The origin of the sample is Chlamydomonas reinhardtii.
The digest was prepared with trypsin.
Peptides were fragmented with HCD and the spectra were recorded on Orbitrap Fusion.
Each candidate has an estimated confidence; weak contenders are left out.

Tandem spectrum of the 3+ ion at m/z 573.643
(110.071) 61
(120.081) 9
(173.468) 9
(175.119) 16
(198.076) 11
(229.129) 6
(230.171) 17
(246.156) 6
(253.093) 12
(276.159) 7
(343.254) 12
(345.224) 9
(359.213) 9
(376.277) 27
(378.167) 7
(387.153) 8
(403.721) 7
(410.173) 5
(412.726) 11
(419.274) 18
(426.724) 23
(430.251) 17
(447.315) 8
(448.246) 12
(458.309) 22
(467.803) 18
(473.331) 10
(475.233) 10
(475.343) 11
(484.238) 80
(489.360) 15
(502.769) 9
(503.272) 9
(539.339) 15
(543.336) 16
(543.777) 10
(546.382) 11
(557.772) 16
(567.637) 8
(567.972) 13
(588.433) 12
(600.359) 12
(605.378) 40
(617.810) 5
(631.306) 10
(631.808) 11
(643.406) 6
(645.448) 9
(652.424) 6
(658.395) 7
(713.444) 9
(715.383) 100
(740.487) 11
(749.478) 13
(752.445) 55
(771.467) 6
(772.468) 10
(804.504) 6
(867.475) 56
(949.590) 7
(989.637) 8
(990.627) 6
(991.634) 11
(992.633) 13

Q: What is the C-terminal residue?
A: Arginine [R].

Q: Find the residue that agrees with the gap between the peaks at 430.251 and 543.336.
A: The interval measures 113.085 and matches leucine or isoleucine (L/I), residue mass 113.084.

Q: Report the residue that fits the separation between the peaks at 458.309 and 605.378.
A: Difference 147.069, in line with phenylalanine (F) (residue mass 147.068).

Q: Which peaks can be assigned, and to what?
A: {"b5": 715.383, "b7++": 484.238, "imm H": 110.071, "y7": 867.475, "y6": 752.445, "y5": 605.378, "b6++": 426.724, "y4": 458.309, "intact tag": 230.171, "b2": 430.251, "b3": 543.336, "y1": 175.119, "b8++": 557.772, "p-H2O+++ M+1": 567.972, "b4": 600.359, "int. DH": 253.093, "b9++ M+1": 631.808, "b9++": 631.306, "b7-H2O++": 475.233, "y3": 345.224, "y8++ M+1": 503.272, "b1": 359.213, "y8++": 502.769, "imm F": 120.081, "p-H2O+++": 567.637, "y2": 246.156, "y2-NH3": 229.129, "int. DFF": 410.173}

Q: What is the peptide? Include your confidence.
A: [+229.1629]-EAIGDHDFFLVAR
Probability: 99%

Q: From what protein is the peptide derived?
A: Uncharacterized protein (CHLRE_03g200250v5, A8IXQ5), residues 179 to 191.